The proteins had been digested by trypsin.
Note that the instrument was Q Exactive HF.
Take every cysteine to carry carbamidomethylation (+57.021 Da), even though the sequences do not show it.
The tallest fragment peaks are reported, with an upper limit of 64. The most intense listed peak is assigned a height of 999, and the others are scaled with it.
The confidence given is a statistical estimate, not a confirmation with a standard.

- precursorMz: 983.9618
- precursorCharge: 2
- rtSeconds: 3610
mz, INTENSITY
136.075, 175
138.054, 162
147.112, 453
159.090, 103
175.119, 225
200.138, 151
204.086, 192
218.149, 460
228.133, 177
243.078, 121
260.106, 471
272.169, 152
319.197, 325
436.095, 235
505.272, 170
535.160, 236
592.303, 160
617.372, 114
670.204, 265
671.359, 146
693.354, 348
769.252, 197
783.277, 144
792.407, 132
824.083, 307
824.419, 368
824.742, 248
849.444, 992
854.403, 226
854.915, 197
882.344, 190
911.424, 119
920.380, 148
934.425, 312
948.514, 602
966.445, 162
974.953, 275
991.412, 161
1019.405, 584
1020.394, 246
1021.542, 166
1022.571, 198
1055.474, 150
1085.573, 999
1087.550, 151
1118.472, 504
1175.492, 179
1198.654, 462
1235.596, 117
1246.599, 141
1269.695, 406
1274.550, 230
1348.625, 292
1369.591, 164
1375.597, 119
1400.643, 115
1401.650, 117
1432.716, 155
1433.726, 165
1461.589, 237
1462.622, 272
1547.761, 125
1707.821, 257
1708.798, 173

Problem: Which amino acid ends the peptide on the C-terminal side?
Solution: Lysine, i.e. K.

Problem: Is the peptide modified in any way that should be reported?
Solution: Negative.

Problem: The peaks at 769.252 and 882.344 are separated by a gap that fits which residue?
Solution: Gap of 113.092 observed, consistent with residue mass 113.084 for leucine or isoleucine (L/I).

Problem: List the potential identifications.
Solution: VCCDYALHVGVTSWTAK (secure)

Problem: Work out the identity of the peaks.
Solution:
ion	m/z
immonium Y	136.075
y1+	147.112
immonium W	159.090
y2-H2O+	200.138
y2+	218.149
b2+	260.106
y3+	319.197
int(CCD)	436.095
y4+	505.272
b4+	535.160
y5+	592.303
y6+	693.354
b6+	769.252
y8+	849.444
y15++	854.403
b7+	882.344
y16++	934.425
y9+	948.514
prec-H2O++	974.953
a8+	991.412
b8+	1019.405
y10+	1085.573
b9+	1118.472
b10+	1175.492
y11+	1198.654
y12+	1269.695
b11+	1274.550
b12+	1375.597
b13+	1462.622
y14+	1547.761
y15+	1707.821

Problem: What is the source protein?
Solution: dihydropyrimidinase (A0A7M7H885), residues 134 to 150; the same sequence is also encoded elsewhere (other genes: 1).

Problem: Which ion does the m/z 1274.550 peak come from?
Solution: mz=1274.550; ion=b11+; description=the first 11 residues (VCCDYALHVGV), charge 1+